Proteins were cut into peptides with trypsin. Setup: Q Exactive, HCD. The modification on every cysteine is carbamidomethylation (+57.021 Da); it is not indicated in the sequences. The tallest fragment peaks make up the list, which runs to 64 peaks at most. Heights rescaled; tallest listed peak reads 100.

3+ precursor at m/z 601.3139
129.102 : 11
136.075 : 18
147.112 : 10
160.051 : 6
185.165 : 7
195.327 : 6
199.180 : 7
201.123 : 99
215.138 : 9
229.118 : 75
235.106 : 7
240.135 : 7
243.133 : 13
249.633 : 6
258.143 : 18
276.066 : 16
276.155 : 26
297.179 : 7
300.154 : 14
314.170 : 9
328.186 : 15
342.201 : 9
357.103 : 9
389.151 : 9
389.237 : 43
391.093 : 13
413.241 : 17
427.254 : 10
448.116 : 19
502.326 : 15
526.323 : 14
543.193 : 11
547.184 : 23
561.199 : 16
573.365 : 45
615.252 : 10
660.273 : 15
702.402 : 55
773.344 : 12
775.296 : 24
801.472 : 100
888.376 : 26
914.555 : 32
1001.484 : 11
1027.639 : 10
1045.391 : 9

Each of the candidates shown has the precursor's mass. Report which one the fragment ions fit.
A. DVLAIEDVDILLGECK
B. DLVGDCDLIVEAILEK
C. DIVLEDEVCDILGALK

DLVGDCDLIVEAILEK (B). Matches among the b and y ions: 2 for A, 13 for B and 3 for C.

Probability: 99%
Ions assigned: {"y(1)+": 147.112, "y(2)+": 276.155, "y(3)+": 389.237, "y(4)+": 502.326, "y(5)+": 573.365, "y(6)+": 702.402, "y(7)+": 801.472, "y(8)+": 914.555, "y(9)+": 1027.639, "b(2)+": 229.118, "b(3)+": 328.186, "b(7)+": 775.296, "b(8)+": 888.376, "y(1)-H2O+": 129.102, "y(2)-H2O+": 258.143, "a(2)+": 201.123, "int(LE-CO)": 215.138, "int(LE)": 243.133, "int(DC)": 276.066, "int(VEA)": 300.154, "int(EAI)": 314.170, "int(DLI)": 342.201, "int(CDL)": 389.151, "int(DCD)": 391.093, "int(IVEA)": 413.241, "int(EAIL)": 427.254, "int(GDCD)": 448.116}